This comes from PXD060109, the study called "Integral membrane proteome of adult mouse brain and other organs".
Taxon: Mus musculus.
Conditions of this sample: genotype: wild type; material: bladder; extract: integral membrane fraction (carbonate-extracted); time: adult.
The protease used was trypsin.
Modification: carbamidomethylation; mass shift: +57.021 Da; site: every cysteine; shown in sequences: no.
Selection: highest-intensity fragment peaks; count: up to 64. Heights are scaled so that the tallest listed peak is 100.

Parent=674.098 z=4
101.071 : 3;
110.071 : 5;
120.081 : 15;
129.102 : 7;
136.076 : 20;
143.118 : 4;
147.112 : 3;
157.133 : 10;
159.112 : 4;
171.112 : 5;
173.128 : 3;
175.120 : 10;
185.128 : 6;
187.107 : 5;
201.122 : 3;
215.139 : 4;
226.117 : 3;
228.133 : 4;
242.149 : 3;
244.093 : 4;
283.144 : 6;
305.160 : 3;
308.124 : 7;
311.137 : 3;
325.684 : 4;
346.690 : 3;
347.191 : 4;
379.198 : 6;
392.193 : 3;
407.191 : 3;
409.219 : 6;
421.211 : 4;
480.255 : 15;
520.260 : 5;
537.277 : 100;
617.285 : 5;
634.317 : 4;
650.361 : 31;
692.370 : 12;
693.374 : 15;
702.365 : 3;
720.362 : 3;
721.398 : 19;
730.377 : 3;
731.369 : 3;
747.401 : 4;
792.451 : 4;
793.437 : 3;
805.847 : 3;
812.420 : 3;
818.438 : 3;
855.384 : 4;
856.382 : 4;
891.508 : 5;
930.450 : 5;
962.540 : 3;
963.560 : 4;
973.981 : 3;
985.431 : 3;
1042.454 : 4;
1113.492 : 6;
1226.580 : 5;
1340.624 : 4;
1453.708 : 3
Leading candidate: VSGYLNLAADLAHNFTDGLAIGASFR 0.99
Molecular formula: C121H185N33O37
Calculated mass: 2692.3609 Da
Matched intensity: 70%
Backbone bonds with an ion: 14 of 25
Protein's organism: Mus musculus
Observed mass: 2692.363 Da
Peaks accounted for: imm H (110.071); imm F (120.081); imm Y (136.076); internal GL-CO (143.118); internal LA-CO (157.133); a2 (159.112); internal GL (171.112); y1 (175.120); internal LA (185.128); b2 (187.107); b3-H2O (226.117); internal LN (228.133); internal GLA (242.149); y2-NH3 (305.160); internal SGY (308.124); y6 2+ (325.684); a4 (379.198); y3-NH3 (392.193); b4 (407.191); y3 (409.219); y4 (480.255); y5 (537.277); b6-NH3 (617.285); b6 (634.317); y6 (650.361); b14 2+ (720.362); y7 (721.398); b7-NH3 (730.377); b7 (747.401); b8 (818.438); y9 (891.508); b18 2+ (930.450); y19 2+ (973.981)